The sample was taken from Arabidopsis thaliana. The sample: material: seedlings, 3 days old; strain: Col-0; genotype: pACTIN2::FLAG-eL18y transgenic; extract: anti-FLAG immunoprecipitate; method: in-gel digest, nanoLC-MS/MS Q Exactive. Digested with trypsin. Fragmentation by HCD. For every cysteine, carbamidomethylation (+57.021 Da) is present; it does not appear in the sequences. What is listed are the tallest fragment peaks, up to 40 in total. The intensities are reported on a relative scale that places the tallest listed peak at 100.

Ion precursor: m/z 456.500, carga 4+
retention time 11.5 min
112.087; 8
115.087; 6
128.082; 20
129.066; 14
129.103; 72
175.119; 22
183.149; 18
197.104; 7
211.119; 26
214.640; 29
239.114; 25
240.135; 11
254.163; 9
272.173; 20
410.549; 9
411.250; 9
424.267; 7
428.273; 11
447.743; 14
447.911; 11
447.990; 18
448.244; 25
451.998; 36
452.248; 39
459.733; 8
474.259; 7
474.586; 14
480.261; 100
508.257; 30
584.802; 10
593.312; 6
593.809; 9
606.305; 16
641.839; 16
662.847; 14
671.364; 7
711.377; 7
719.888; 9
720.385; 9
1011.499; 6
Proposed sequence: QQKPLGRPFGGGGDRPR - good, 90%
Modified residues: none; Chemical formula: C78H127N29O22; Calculated mass: 1821.9710 Da; Share of listed intensity explained: 58%; Backbone bonds with an ion: 7 of 16; Measured neutral mass: 1821.971 Da; Order not shown by the fragments: Q1-K3, L5-R7, F9-D14
Identified fragments: [(175.12, "y1 +R"), (272.17, "y2 +P"), (428.27, "y3 +R"), (214.64, "y3²⁺"), (459.73, "y9²⁺"), (508.26, "y10²⁺ +P"), (671.36, "y13²⁺ +LGR"), (447.91, "y13³⁺"), (719.89, "y14²⁺ +P"), (480.26, "y14³⁺"), (254.16, "y2-H2O"), (411.25, "y3-NH3"), (606.31, "y12-NH3²⁺"), (662.85, "y13-NH3²⁺"), (711.38, "y14-NH3²⁺"), (239.11, "b2-H2O"), (452.00, "precursor-H2O⁴⁺"), (452.25, "precursor-NH3⁴⁺"), (424.27, "int(PLGR)"), (112.09, "R-NH3 immonium"), (720.39, "y14²⁺+i")]